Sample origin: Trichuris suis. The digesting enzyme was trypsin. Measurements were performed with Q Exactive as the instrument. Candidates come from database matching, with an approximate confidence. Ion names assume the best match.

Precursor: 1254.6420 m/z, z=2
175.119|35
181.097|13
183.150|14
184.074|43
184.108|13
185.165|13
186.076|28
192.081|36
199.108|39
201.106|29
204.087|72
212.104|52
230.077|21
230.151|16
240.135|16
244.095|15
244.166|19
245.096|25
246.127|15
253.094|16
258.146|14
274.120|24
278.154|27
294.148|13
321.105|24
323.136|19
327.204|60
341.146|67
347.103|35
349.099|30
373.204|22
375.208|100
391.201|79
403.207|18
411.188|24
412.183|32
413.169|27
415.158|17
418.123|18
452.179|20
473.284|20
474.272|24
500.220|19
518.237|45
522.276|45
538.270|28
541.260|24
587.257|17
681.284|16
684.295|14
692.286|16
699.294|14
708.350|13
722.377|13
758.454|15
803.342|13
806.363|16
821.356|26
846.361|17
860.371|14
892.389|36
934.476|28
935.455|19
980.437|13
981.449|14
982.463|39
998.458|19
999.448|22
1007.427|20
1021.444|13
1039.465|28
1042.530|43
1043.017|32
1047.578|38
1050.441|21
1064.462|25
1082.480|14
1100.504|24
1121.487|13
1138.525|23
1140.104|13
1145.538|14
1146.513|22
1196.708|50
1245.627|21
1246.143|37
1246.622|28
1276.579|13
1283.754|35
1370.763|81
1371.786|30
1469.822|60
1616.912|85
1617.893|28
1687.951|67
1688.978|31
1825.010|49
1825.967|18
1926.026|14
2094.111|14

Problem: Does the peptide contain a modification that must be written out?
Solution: No, nothing to report.

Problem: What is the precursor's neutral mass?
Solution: 2507.269 Da. Working: subtract the proton mass 1.00728 from the m/z, then multiply by 2.

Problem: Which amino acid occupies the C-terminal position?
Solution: Arginine, i.e. R.

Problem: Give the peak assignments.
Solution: 175.12 [y1]; 230.08 [b2]; 415.16 [b4]; 473.28 [y5]; 684.30 [b7]; 758.45 [y8]; 803.34 [b8-H2O]; 821.36 [b8]; 892.39 [b9]; 1021.44 [b10-H2O]; 1039.47 [b10]; 1047.58 [y21++]; 1121.49 [b11-NH3]; 1138.53 [b11]; 1140.10 [y23++]; 1196.71 [y12]; 1245.63 [precursor-H2O++]; 1246.14 [precursor-NH3++]; 1283.75 [y13]; 1370.76 [y14]; 1469.82 [y15]; 1616.91 [y16]; 1687.95 [y17]; 1825.01 [y18]; 1926.03 [y19]; 2094.11 [y21]

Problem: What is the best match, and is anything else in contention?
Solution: NDANPATHAFVSSPELVTAIGLAGR, probability 99%

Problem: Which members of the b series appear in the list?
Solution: b2, b4, b7, b8, b9, b10 and b11.